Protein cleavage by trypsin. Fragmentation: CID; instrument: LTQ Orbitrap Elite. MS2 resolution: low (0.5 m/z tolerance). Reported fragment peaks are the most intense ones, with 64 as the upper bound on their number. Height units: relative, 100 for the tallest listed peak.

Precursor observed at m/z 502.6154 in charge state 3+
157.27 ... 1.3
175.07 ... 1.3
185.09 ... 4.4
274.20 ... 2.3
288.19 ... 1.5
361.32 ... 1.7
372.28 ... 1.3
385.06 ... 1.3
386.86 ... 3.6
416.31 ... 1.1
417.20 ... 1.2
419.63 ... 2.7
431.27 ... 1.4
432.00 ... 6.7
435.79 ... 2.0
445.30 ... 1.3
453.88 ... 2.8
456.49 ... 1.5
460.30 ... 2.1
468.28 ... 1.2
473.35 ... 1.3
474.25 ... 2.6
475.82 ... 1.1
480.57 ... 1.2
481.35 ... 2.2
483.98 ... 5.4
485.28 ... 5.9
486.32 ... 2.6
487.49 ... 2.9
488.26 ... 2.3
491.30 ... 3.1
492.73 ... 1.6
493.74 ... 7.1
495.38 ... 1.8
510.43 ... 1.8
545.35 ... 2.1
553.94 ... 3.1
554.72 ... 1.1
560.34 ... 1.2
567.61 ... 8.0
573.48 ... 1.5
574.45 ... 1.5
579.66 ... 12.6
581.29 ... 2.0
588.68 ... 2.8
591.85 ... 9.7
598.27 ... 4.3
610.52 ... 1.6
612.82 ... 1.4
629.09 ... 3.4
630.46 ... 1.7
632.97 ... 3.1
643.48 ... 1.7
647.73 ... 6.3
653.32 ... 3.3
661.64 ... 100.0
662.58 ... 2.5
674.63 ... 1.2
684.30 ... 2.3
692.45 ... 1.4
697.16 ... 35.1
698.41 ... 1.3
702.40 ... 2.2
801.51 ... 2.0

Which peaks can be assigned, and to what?
453.88 = y_7^2, 567.61 = y_9^2 +NL, 632.97 = y_10^2 +M, 661.64 = y_11^2 +G, 697.16 = y_12^2 +A, 185.09 = b_2 +IA, 545.35 = b_10^2

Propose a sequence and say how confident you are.
IAGMNLYGLRELR - very strong, 99%